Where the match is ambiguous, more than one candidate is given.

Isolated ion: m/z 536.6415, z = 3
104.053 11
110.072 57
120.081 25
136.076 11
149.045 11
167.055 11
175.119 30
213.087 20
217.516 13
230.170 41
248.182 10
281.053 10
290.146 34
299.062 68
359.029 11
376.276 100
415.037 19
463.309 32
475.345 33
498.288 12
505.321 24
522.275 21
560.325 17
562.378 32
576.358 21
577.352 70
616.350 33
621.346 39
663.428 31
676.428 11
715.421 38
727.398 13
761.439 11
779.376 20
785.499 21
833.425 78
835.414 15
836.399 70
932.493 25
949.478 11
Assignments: y(1) +K(tmt) (376.276), y(2) +S (463.309), y(3) +N (577.352), b(2) +(tmt)-YE (522.275), b(3) +V (621.346), b(5) +PD (833.425), b(6) +V (932.493), y(3)-NH3 (560.325), imm. Y (136.076), tag ion (230.170)
First choice: (tmt)-YEVPDVVNSK(tmt) (99%)
Modifications: a TMT 6/10/11-plex tag on the N-terminus and a TMT 6/10/11-plex tag on K10
Formula: C67[13C]8H120N14[15N]2O22
Monoisotopic mass: 1606.8972 Da
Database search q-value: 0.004
Protein's organism: Rattus norvegicus
Observed mass: 1606.903 Da

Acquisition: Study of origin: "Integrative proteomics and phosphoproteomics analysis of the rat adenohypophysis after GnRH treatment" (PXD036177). The sample originates from Rattus norvegicus. Sample conditions: material: adenohypophysis; multiplexed conditions: negative control and GnRH (gonadorelin) treated. Proteolysis: trypsin. Recorded with HCD fragmentation (instrument: Q Exactive HF).